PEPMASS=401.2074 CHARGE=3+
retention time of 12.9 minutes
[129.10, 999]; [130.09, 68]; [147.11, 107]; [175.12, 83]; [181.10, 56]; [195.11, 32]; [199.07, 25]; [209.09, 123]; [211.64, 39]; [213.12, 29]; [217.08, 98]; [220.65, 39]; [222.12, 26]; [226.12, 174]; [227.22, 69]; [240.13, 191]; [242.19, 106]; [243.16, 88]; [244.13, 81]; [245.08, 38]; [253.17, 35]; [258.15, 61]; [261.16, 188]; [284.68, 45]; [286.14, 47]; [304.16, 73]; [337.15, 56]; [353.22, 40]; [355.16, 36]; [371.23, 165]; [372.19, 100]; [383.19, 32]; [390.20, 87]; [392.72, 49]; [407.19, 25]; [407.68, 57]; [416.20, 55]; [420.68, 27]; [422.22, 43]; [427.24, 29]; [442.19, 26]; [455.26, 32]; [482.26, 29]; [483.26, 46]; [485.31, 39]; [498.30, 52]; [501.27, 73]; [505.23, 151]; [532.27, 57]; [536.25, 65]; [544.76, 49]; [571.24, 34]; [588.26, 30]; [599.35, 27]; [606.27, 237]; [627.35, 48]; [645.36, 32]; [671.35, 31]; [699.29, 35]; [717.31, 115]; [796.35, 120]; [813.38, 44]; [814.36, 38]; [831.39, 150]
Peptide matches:
1. LKEPQTDENK: confident
Elemental formula: C50H84N14O20
Calculated monoisotopic mass: 1200.5986 Da
Cleavages seen: 8 of 9
Protein match: Signal recognition particle subunit SRP68 (srp68, A7YYE9)
Location: 374-383
Species: Danio rerio
Stretches of unproven order: P4-Q5
Peaks accounted for: {"147.11": "y1", "261.16": "y2", "390.20": "y3", "505.23": "y4", "606.27": "y5", "831.39": "y7", "416.20": "y7²⁺", "544.76": "y9²⁺", "242.19": "b2", "371.23": "b3", "129.10": "y1-H2O", "130.09": "y1-NH3", "244.13": "y2-NH3", "372.19": "y3-H2O", "588.26": "y5-H2O", "717.31": "y6-NH3", "813.38": "y7-H2O", "814.36": "y7-NH3", "407.19": "y7-H2O²⁺", "407.68": "y7-NH3²⁺", "536.25": "y9-NH3²⁺", "353.22": "b3-H2O", "337.15": "int. EPQ-H2O", "355.16": "int. EPQ", "442.19": "int. PQTD", "483.26": "int. KEPQ", "571.24": "int. PQTDE"}

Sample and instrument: The sample was sourced from Danio rerio. The proteins were cleaved with trypsin. Fragmentation was carried out by HCD.